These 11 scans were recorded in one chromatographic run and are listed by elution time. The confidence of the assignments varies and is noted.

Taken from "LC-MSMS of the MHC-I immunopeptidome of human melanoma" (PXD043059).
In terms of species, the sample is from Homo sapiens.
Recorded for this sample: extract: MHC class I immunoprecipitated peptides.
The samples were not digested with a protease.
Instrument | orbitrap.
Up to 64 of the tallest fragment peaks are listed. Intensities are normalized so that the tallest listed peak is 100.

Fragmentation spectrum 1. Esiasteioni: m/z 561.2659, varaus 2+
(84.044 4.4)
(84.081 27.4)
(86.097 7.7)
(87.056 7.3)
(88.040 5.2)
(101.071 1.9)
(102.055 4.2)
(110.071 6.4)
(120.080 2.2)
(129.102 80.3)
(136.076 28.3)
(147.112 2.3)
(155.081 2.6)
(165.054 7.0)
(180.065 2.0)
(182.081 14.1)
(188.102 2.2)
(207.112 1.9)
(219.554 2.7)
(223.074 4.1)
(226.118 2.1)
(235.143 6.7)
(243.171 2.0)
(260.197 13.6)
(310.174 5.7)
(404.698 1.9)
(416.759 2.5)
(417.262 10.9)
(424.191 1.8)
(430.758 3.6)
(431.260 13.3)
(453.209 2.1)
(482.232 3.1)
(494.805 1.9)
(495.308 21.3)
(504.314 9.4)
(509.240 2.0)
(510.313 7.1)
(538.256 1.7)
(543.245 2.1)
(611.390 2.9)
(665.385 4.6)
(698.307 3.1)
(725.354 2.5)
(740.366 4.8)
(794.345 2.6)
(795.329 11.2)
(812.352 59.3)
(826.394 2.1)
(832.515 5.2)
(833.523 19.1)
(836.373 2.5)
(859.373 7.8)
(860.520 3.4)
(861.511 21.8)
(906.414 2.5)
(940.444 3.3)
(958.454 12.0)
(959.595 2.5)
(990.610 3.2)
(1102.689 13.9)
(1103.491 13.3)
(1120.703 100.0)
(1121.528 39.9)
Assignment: TGHVSSENKY [moderate]
Neutral mass: 1120.517 Da
Annotated peaks: imm(E-H2O) at 84.044, imm(K-NH3) at 84.081, imm(N) at 87.056, imm(E) at 102.055, imm(H) at 110.071, imm(Y) at 136.076, y1+ at 182.081, y2+ at 310.174, y7-H2O++ at 404.698, b5+ at 482.232, b7+ at 698.307, b8-H2O+ at 794.345, b8-NH3+ at 795.329, b8+ at 812.352, y7+ at 826.394, b9+ at 940.444

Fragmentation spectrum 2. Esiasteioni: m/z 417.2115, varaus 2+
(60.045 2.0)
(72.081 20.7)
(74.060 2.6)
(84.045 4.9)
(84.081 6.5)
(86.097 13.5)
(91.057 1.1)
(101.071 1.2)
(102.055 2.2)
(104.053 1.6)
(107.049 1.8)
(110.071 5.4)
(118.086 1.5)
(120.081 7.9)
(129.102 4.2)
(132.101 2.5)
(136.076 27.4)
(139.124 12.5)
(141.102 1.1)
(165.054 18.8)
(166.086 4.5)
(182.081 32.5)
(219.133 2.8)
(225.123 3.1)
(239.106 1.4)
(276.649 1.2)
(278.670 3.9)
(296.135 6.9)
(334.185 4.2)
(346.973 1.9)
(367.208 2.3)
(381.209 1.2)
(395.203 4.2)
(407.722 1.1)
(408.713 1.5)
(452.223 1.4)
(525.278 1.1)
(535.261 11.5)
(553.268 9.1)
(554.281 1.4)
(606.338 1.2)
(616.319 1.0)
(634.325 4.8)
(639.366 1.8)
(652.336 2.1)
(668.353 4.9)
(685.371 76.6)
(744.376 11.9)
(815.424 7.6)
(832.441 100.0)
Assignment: TGHVGTVY [high]
Explained intensity: 29%
Bond coverage: 5 of 7
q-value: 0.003
Organism: Homo sapiens
Neutral mass: 832.408 Da
Annotated peaks: imm(V) at 72.081, a1+ at 74.060, imm(H) at 110.071, imm(Y) at 136.076, y1+ at 182.081, b3+ at 296.135, a4+ at 367.208, b4+ at 395.203, b5+ at 452.223, a6+ at 525.278, b6-H2O+ at 535.261, b6+ at 553.268, b7-H2O+ at 634.325, b7+ at 652.336

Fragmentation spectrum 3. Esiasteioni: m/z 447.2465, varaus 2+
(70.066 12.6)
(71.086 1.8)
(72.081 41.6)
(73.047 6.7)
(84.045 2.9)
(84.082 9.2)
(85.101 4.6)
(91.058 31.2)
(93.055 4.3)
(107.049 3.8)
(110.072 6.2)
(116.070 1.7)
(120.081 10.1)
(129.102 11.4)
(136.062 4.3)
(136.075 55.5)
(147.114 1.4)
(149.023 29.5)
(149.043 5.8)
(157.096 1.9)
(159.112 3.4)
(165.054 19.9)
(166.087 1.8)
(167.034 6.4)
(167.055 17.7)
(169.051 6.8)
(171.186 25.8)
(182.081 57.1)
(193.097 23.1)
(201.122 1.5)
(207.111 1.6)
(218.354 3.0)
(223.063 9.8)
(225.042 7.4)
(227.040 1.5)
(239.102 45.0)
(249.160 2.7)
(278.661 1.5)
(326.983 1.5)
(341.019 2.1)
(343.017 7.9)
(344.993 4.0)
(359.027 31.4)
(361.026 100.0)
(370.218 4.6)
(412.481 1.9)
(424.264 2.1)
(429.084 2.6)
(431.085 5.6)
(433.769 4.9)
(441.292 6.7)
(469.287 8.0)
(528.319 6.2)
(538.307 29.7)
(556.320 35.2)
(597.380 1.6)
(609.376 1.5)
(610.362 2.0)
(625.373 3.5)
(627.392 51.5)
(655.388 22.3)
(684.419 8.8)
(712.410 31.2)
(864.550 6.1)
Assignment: RVNVSVGY [high]
Explained intensity: 46%
Bond coverage: 5 of 7
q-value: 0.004
Organism: Homo sapiens
Neutral mass: 892.478 Da
Annotated peaks: imm(V) at 72.081, imm(Y) at 136.075, y1+ at 182.081, y2+ at 239.102, b5++ at 278.661, b3+ at 370.218, a4+ at 441.292, b4+ at 469.287, b5-H2O+ at 538.307, b5+ at 556.320, a6+ at 627.392, b6+ at 655.388, a7+ at 684.419, b7+ at 712.410

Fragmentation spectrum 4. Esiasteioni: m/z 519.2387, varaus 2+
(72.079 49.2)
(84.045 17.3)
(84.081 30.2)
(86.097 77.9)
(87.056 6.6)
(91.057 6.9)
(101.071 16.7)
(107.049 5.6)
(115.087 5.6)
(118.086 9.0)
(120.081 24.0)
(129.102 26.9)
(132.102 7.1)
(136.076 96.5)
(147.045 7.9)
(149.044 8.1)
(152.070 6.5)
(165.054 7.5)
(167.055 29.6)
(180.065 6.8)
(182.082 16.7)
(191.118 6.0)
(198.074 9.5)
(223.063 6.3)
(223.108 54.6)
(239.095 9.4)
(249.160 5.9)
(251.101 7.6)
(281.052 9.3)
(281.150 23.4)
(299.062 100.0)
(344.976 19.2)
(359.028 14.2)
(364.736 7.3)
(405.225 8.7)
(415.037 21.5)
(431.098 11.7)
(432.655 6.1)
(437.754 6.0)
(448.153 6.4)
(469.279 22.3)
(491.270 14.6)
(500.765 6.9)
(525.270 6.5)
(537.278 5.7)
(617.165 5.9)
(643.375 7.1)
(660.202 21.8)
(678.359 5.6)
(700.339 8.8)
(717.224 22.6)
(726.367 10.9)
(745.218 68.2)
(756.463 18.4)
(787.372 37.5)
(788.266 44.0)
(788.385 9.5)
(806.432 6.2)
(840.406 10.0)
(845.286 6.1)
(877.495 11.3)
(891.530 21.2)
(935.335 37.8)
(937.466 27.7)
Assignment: SYSYQSRF [low]
Neutral mass: 1036.463 Da
Annotated peaks: imm(Q-NH3) at 84.045, imm(Q) at 101.071, imm(F) at 120.081, imm(Y) at 136.076, a2+ at 223.108, b2+ at 251.101, y4+ at 537.278, y5+ at 700.339, y6+ at 787.372

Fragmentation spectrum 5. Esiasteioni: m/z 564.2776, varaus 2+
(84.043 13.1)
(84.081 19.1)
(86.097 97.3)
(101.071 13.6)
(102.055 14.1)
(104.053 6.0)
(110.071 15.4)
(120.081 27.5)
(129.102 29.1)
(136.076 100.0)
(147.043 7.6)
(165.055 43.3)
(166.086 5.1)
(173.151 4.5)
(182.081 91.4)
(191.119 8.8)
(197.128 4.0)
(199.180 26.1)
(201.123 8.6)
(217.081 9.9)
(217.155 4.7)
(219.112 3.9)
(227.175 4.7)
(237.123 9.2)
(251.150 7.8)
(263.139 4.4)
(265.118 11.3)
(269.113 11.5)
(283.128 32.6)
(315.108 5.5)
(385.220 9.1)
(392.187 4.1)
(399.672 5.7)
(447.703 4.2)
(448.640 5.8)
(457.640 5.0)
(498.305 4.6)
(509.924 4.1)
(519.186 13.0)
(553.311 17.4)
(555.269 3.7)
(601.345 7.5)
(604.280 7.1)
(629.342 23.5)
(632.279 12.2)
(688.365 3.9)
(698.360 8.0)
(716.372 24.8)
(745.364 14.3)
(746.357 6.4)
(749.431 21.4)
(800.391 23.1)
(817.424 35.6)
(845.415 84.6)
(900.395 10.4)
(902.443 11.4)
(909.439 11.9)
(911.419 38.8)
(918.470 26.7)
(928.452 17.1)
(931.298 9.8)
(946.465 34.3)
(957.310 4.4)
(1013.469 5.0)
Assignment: VERIMSETY [high]
Explained intensity: 56%
Bond coverage: 6 of 8
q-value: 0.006
Organism: Homo sapiens
Neutral mass: 1126.541 Da
Annotated peaks: imm(L/I) at 86.097, imm(E) at 102.055, imm(M) at 104.053, imm(Y) at 136.076, y1+ at 182.081, a2+ at 201.123, int(SE) at 217.081, y2-H2O+ at 265.118, y2+ at 283.128, b3+ at 385.220, b4+ at 498.305, p-H2O++ at 555.269, a5+ at 601.345, b5+ at 629.342, b6-H2O+ at 698.360, b6+ at 716.372, a7+ at 817.424, b7+ at 845.415, a8+ at 918.470, b8-H2O+ at 928.452, b8+ at 946.465

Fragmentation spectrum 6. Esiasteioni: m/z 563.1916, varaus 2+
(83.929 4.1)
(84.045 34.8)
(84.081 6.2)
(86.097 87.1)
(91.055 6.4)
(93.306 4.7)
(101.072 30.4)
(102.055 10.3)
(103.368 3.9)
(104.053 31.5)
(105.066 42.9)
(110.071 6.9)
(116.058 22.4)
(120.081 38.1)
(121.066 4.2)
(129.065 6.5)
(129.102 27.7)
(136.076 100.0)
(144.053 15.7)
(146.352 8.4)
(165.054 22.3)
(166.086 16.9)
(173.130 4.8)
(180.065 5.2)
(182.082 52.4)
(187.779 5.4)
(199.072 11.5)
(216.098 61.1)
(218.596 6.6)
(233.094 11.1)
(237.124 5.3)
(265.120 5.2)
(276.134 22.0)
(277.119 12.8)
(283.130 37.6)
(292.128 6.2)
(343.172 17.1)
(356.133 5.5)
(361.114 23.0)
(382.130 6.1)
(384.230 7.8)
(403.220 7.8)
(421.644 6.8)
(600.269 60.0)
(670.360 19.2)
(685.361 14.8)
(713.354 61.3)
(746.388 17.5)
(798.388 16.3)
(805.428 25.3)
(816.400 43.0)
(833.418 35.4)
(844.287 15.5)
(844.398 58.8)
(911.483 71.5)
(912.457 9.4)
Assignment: unknown
Neutral mass: 1124.369 Da

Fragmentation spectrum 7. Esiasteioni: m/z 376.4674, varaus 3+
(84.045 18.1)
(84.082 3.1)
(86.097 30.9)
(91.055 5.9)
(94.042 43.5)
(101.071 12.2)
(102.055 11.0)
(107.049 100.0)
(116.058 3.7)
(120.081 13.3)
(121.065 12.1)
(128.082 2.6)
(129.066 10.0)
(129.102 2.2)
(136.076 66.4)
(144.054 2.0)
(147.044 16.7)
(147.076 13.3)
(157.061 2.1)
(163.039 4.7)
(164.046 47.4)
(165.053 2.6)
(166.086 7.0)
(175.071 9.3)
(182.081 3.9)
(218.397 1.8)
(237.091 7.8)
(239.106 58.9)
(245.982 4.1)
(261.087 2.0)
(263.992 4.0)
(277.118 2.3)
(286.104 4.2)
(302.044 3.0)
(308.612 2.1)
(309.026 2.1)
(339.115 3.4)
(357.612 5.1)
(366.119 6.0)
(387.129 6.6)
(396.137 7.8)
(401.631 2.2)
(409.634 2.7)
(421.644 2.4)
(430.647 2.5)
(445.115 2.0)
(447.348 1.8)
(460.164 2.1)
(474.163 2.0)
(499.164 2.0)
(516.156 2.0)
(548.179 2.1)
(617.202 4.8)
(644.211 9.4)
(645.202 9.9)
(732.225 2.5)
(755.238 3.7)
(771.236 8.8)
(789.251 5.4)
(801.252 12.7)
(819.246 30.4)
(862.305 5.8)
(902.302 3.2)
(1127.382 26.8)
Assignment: unidentified
Neutral mass: 1126.380 Da

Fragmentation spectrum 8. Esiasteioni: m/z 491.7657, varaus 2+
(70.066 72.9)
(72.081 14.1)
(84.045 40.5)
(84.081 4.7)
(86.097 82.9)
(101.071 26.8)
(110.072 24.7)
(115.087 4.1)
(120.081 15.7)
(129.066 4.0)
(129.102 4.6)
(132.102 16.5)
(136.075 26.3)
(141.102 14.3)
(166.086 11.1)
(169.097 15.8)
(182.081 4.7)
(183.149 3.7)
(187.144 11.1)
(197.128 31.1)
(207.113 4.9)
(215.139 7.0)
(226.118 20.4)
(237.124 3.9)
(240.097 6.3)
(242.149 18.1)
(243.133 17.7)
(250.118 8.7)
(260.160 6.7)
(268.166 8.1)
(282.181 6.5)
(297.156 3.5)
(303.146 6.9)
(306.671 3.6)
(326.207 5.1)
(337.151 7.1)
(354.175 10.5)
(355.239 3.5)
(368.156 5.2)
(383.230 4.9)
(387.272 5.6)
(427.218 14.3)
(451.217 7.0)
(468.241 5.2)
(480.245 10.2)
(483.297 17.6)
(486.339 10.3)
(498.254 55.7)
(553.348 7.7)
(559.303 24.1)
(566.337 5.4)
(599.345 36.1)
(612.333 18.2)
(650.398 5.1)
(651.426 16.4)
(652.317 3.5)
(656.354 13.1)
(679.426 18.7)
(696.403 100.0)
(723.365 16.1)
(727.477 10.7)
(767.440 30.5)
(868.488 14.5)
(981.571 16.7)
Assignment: APITDPQQL [high]
Explained intensity: 41%
Bond coverage: 6 of 8
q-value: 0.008
Organism: Homo sapiens
Neutral mass: 981.517 Da
Annotated peaks: imm(P) at 70.066, imm(Q-NH3) at 84.045, imm(L/I) at 86.097, imm(Q) at 101.071, y1+ at 132.102, a2+ at 141.102, b2+ at 169.097, y2-H2O+ at 242.149, y2-NH3+ at 243.133, y2+ at 260.160, b3+ at 282.181, int(PQQ) at 354.175, b4+ at 383.230, int(PITD) at 427.218, y4-NH3+ at 468.241, b5-H2O+ at 480.245, b5+ at 498.254, b7+ at 723.365

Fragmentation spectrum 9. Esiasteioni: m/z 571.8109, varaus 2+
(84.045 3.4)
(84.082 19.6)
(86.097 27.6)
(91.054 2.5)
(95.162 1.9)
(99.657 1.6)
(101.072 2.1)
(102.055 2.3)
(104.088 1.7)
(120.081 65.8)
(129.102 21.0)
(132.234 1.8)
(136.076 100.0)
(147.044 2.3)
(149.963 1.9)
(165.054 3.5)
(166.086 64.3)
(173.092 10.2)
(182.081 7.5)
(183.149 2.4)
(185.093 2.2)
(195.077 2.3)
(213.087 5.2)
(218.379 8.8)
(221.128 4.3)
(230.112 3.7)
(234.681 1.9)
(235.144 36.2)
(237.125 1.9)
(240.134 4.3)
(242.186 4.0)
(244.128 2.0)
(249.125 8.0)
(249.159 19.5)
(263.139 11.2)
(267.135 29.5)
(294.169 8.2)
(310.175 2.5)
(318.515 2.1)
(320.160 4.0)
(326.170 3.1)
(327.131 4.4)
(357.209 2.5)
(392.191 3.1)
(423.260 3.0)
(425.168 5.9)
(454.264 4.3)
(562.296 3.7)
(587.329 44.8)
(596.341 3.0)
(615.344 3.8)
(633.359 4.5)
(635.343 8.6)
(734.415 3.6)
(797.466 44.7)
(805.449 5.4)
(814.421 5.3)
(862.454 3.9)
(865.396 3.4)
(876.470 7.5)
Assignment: VYEKLTAATF [moderate]
Neutral mass: 1141.607 Da
Annotated peaks: imm(E-H2O) at 84.045, imm(K-NH3) at 84.082, imm(L/I) at 86.097, imm(E) at 102.055, imm(F) at 120.081, imm(Y) at 136.076, y1+ at 166.086, int(TA) at 173.092, a2+ at 235.144, int(KL) at 242.186, int(TAA) at 244.128, y2-H2O+ at 249.125, b2+ at 263.139, y2+ at 267.135, y3-H2O+ at 320.160, b5-H2O+ at 615.344, b5+ at 633.359, b6+ at 734.415, b7+ at 805.449, y8-H2O+ at 862.454, b8+ at 876.470

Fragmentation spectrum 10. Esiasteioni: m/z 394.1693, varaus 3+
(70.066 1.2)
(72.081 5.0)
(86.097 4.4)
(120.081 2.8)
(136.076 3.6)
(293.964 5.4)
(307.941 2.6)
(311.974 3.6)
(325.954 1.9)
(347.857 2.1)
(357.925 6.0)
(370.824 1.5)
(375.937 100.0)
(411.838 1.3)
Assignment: no reliable match
Neutral mass: 1179.486 Da

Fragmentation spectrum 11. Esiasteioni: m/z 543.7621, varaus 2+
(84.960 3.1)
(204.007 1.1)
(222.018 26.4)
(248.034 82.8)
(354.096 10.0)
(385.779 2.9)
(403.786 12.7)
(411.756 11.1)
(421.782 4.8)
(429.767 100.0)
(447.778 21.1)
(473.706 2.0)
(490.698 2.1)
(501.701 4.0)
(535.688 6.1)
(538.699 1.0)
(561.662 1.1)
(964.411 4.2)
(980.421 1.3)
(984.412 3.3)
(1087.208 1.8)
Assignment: unknown
Neutral mass: 1085.510 Da